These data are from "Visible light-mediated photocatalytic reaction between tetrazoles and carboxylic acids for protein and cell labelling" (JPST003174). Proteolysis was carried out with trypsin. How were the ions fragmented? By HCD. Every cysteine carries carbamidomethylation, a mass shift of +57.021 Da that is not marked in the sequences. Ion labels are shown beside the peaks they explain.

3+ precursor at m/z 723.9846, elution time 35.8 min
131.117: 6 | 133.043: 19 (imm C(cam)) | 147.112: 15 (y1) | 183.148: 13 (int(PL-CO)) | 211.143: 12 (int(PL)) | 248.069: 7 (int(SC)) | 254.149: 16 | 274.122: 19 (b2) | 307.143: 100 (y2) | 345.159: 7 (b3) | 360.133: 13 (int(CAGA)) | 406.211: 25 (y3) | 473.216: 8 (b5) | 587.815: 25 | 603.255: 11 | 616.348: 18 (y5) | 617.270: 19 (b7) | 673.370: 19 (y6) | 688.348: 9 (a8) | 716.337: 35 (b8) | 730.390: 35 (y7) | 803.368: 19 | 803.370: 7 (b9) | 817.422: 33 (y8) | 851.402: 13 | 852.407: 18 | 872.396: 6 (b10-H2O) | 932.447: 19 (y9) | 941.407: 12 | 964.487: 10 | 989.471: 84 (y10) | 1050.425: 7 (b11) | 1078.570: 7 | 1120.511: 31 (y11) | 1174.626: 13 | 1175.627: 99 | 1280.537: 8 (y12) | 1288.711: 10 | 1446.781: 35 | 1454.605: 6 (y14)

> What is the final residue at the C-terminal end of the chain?
It is lysine (K).

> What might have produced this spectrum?
- ICAGASGVSSCMGDSGGPLVCK (99%)